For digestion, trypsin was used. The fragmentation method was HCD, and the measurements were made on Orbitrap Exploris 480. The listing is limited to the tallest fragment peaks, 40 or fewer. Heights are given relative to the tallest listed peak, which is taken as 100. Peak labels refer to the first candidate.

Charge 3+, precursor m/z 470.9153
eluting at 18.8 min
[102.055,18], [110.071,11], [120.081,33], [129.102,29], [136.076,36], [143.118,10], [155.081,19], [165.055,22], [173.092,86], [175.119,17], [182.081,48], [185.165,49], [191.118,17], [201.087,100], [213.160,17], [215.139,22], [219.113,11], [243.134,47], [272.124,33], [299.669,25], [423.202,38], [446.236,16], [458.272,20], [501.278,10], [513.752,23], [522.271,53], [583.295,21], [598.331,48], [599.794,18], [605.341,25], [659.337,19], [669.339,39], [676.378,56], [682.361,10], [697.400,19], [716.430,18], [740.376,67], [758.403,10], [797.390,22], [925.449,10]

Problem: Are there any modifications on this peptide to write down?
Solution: No, nothing to report.

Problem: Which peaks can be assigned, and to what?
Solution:
175.119	y1 +R
446.236	y4 +AAE
583.295	y5 +H
682.361	y6 +V
797.390	y7 +D
925.449	y8 +Q
513.752	y9++ +T
599.794	y11++ +TA
213.160	b2 +VL
185.165	a2
102.055	immonium E
110.071	immonium H

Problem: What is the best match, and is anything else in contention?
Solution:
- VLTATQDVHAAER (almost certain)
Likely also present: AEAFVTM(ox)R [z=2] - b2 201.087, b3 272.124, y3 423.202, y4 522.271, y5 669.339, y6 740.376